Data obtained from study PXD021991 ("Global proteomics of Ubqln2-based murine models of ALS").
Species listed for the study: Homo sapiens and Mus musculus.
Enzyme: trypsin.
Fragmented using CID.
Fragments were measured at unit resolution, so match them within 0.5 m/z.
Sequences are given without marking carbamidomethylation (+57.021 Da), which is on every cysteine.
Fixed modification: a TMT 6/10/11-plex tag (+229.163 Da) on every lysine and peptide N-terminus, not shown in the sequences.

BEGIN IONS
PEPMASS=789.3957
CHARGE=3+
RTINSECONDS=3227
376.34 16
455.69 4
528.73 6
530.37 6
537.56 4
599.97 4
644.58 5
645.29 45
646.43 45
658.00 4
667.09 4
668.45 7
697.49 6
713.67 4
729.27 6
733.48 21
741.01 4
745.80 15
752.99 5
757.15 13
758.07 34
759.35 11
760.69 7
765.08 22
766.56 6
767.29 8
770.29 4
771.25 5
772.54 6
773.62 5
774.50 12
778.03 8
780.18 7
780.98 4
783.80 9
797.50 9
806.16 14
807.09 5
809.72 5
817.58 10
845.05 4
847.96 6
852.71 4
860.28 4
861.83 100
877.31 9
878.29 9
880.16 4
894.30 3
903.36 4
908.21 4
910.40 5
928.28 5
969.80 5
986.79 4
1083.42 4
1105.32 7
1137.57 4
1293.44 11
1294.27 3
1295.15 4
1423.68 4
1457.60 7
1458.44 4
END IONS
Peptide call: ISTSN(+0.98)GSPGFDYHQPGDK (probable, 85%)
Chemical formula: C98[13C]8H158N24[15N]2O35; Precursor error: +2.6 ppm; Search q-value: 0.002; Measured neutral mass: 2365.165 Da
Peak labels: 861.83 (b14²⁺), 645.29 (y4), 733.48 (b5), 376.34 (y1), 745.80 (y11²⁺), 1293.44 (b11), 817.58 (y13²⁺), 797.50 (b13²⁺), 877.31 (b7), 668.45 (y9²⁺), 910.40 (y6), 860.28 (b7-NH3), 455.69 (y6²⁺), 1294.27 (b11 M+1)